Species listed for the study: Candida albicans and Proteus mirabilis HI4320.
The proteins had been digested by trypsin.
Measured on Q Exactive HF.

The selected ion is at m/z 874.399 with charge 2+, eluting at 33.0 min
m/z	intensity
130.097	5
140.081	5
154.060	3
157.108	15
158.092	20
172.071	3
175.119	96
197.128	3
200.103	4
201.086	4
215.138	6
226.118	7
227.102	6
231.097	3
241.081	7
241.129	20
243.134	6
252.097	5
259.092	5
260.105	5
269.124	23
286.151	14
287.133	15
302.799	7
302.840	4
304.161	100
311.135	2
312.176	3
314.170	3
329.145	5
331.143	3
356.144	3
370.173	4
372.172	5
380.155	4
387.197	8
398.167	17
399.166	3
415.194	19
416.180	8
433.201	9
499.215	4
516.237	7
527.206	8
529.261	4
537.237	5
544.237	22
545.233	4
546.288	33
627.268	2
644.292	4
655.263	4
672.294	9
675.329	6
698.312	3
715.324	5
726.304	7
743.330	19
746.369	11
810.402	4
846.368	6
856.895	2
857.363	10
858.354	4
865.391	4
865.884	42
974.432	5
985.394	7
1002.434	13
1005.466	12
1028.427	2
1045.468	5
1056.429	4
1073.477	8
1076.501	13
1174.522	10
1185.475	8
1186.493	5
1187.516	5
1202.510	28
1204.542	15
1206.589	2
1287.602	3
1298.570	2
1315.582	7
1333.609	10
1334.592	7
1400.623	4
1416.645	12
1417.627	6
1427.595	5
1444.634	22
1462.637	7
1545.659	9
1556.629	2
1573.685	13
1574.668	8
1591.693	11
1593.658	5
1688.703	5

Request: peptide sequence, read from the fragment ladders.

Precursor (2+) at m/z 874.399: neutral mass 1746.783 Da.

For the y series, read from the C-terminus and start from water plus a proton (19.018):
y1 175.119: +156.101 = R
y2 304.161: +129.042 = E
y3 433.201: +129.040 = E
y4 546.288: +113.087 = L/I
y5 675.329: +129.041 = E
y6 746.369: +71.040 = A
y8 1005.466: +259.097 = a gap that may be C(+57.02) + V, or M + Q (this step gives no order)
y9 1076.501: +71.035 = A
y11 1333.609: +257.108 = a gap that may be A + W, or E + Q (this step gives no order)
y12 1462.637: +129.028 = E
y13 1591.693: +129.056 = E
Gap from the last y ion to MH+: 156.10 = R

b ladder (N-terminus first), start = proton (1.007):
b2 286.151: +285.144 = a gap that may be E + R, or V + W (this step gives no order)
b3 415.194: +129.043 = E
b4 544.237: +129.043 = E
b5 672.294: +128.057 = Q
b6 743.330: +71.036 = A
b8 1002.434: +259.104 = a gap that may be C(+57.02) + V, or M + Q (this step gives no order)
b9 1073.477: +71.043 = A
b10 1202.510: +129.033 = E
b11 1315.582: +113.072 = L/I
b12 1444.634: +129.052 = E
b13 1573.685: +129.051 = E
Last b -> MH+ - H2O (whole peptide): 156.10 = R

These singly charged ions give only part of the sequence: REEEQA(259.104 Da)AELEER. Any L could be I.

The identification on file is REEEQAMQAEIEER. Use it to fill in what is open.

259.104 = MQ (calculated 259.099)
Calculated mass 1746.784 Da; observed 1746.783 Da.

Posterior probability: 99%
Assignments: 157.11 is y1-H2O, 158.09 is y1-NH3, 175.12 is y1, 200.10 is internal QA, 201.09 is internal AE, 215.14 is internal EI-CO, 231.10 is internal EE-CO, 241.08 is internal EE-H2O, 243.13 is internal EI, 259.09 is internal EE, 260.11 is internal MQ, 269.12 is b2-NH3, 286.15 is b2, 287.13 is y2-NH3, 304.16 is y2, 311.14 is internal EQA-H2O, 314.17 is internal AEI, 329.15 is internal EQA, 331.14 is internal QAM, 387.20 is a3, 398.17 is b3-NH3, 415.19 is b3, 416.18 is y3-NH3, 433.20 is y3, 516.24 is a4, 527.21 is b4-NH3, 529.26 is y4-NH3, 537.24 is b9(2+), 544.24 is b4, 546.29 is y4, 655.26 is b5-NH3, 672.29 is b5, 675.33 is y5, 726.30 is b6-NH3, 743.33 is b6, 746.37 is y6, 865.39 is parent-H2O(2+), 865.88 is parent-NH3(2+), 974.43 is a8, 985.39 is b8-NH3, 1002.43 is b8, 1005.47 is y8, 1045.47 is a9, 1056.43 is b9-NH3, 1073.48 is b9, 1076.50 is y9, 1174.52 is a10, 1185.48 is b10-NH3, 1202.51 is b10, 1287.60 is a11, 1298.57 is b11-NH3, 1315.58 is b11, 1333.61 is y11, 1416.65 is a12, 1427.60 is b12-NH3, 1444.63 is b12, 1462.64 is y12, 1573.69 is b13, 1574.67 is y13-NH3, 1591.69 is y13